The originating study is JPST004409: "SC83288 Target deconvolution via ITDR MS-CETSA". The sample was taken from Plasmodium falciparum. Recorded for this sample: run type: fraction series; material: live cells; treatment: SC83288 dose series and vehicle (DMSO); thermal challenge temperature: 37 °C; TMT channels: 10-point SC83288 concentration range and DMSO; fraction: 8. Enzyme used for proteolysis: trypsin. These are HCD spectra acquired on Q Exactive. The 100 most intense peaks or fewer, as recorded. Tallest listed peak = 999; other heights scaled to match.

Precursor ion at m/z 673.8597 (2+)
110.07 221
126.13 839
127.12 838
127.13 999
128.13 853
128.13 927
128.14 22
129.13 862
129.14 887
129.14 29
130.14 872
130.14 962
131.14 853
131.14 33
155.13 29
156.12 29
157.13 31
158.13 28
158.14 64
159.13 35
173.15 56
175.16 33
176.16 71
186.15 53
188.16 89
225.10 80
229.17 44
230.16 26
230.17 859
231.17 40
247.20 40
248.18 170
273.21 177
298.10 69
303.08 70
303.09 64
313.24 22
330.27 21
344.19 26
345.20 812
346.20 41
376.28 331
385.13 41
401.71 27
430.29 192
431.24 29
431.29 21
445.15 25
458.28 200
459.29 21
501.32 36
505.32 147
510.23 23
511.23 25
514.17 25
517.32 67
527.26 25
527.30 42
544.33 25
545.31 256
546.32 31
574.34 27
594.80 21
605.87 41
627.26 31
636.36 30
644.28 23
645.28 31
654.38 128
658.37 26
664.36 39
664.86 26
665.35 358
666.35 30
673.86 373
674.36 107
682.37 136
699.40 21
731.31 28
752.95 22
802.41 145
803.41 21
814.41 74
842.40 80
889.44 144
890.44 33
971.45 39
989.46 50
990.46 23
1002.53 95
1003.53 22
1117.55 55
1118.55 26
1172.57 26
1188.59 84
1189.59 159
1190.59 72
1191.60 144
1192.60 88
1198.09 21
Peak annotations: 376.28 y1 +K[TMT6plex], 505.32 y2 +E, 665.35 y3 +C[Carbamidomethyl], 802.41 y4 +H, 401.71 y4(2+), 889.44 y5 +S, 1002.53 y6 +I, 345.20 b1 +[TMT6plex]-D, 458.28 b2 +I, 545.31 b3 +S, 682.37 b4 +H, 842.40 b5 +C[Carbamidomethyl], 971.45 b6 +E, 527.30 b3-H2O, 664.36 b4-H2O, 430.29 a2, 517.32 a3, 654.38 a4, 814.41 a5, 664.86 p-H2O(2+), 673.86 p(2+), 225.10 int SH, 298.10 int HC[Carbamidomethyl], 385.13 int SHC[Carbamidomethyl], 514.17 int SHC[Carbamidomethyl]E, 110.07 imm H, 230.17 tag ion, 126.13 tag reporter, 127.12 tag reporter, 127.13 tag reporter, 128.13 tag reporter, 128.13 tag reporter, 128.14 tag reporter, 129.13 tag reporter, 129.14 tag reporter, 129.14 tag reporter, 130.14 tag reporter, 130.14 tag reporter, 131.14 tag reporter, 131.14 tag reporter, 231.17 tag ion iso1, 346.20 b1 iso1, 431.29 a2 iso1, 459.29 b2 iso1, 546.32 b3 iso1, 666.35 y3 iso1, 674.36 p(2+) iso1, 803.41 y4 iso1, 890.44 y5 iso1, 1003.53 y6 iso1
Sequences that fit:
  [TMT6plex]-DISHC[Carbamidomethyl]EK[TMT6plex] [99%]
Modified residues: a TMT 6/10/11-plex tag on the N-terminus, carbamidomethylation on C5 and a TMT 6/10/11-plex tag on K7; Molecular formula: C51[13C]8H97N13[15N]2O18S; Explained intensity: 86%; Cleavages seen: 6 of 6; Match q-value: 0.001; Source protein: Obg-like ATPase 1 (PF3D7_0722400, Q8IBM9); Protein positions: 155-161; Order taken from the database: none